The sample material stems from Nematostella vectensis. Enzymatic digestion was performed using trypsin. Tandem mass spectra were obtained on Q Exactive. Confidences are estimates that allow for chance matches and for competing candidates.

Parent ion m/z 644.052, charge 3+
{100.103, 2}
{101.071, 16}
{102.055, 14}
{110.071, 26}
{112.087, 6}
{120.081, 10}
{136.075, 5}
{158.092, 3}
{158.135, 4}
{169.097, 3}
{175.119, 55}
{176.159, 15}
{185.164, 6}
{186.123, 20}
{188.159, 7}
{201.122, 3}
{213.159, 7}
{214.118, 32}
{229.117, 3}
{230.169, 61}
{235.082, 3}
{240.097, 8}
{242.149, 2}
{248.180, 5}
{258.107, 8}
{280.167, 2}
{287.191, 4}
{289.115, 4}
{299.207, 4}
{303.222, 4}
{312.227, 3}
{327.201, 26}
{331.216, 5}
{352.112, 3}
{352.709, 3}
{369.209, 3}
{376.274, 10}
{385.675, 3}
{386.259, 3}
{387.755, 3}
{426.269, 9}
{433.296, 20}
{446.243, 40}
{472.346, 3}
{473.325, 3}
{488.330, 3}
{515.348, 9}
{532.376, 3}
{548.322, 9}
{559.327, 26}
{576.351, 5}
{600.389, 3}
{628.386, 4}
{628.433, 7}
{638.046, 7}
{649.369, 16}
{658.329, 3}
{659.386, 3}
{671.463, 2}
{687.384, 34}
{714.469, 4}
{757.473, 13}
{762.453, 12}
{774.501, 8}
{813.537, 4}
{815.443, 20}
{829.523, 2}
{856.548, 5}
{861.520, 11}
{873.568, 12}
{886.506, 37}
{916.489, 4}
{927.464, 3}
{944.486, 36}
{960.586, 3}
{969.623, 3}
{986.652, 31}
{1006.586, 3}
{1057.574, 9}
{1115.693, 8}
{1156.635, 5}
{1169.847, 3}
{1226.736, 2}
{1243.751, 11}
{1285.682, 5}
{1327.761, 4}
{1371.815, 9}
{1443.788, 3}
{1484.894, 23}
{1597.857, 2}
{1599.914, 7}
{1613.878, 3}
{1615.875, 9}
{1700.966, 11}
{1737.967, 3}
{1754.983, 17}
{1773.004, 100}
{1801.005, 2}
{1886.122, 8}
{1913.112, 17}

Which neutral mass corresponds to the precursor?
1929.134 Da, i.e. (m/z − 1.00728) × 3.

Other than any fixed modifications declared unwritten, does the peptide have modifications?
Yes - a TMT 6/10/11-plex tag on the N-terminus and a TMT 6/10/11-plex tag on K11.

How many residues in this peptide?
It has 12 residues.

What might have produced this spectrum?
[+229.1629]-TDLQQELVEIK[+229.1629]R
Reliability: near certain

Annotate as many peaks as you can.
  230.169 cleaved tag
  175.119 y1
  446.243 b2
  944.486 b6
  687.384 b4
  986.652 y6
  559.327 b3
  1484.894 y10
  815.443 b5
  101.071 imm. Q
  102.055 imm. E
  757.473 y4-NH3
  873.568 y5
  1243.751 y8
  1057.574 b7
  1371.815 y9
  515.348 y2-NH3
  774.501 y4
  1115.693 y7
  628.433 y3-NH3
  1599.914 y11
  638.046 p-H2O³⁺
  112.087 imm. R-NH3
  856.548 y5-NH3
  1285.682 b9
  331.216 b1
  1156.635 b8
  303.222 a1
  916.489 a6
  158.092 y1-NH3
  532.376 y2
  600.389 internal EIK[+229.1629]
  969.623 y6-NH3
  387.755 y4²⁺
  927.464 b6-NH3
  659.386 a4
  1226.736 y8-NH3

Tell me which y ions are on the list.
y1, y2, y4, y5, y6, y7, y8, y9, y10 and y11.

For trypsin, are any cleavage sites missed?
Yes: after K11 (1 in all).